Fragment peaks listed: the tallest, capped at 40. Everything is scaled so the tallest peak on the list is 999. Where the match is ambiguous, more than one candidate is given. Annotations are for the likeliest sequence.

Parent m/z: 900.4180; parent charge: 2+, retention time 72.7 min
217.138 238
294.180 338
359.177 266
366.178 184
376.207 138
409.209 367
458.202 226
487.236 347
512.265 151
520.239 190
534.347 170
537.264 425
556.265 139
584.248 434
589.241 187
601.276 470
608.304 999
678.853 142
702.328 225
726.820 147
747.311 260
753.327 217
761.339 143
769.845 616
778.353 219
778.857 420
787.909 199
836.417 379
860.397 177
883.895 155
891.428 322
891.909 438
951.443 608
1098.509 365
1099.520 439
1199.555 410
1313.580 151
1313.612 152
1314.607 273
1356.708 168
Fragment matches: a2 (217.14); y2 (294.18); b3 (359.18); y3 (409.21); internal NQNT (458.20); b4 (487.24); y4-NH3 (520.24); y4 (537.26); b5-NH3 (584.25); b5 (601.28); y5 (608.30); b6 (702.33); y13-NH3++ (769.85); y13++ (778.35); y7 (836.42); precursor-H2O++ (891.43); precursor-NH3++ (891.91); y8 (951.44); y9 (1098.51); y9 isotope (1099.52); y10 (1199.56); y11 (1313.61)
Possible sequences:
  MINQNTFDDIAQDFK (near certain)
PTMs: none; Precursor mass error: +1.0 ppm; Share of listed intensity explained: 71%; Bonds covered: 11 of 14; Order not shown by the fragments: M1-I2, D9-I10, F14-K15

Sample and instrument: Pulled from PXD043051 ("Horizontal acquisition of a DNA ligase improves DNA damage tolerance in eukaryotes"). This one is from Adineta vaga. Sample details: material: whole animal soluble protein extract. The protease used was trypsin. Instrument for these spectra: timsTOF Pro.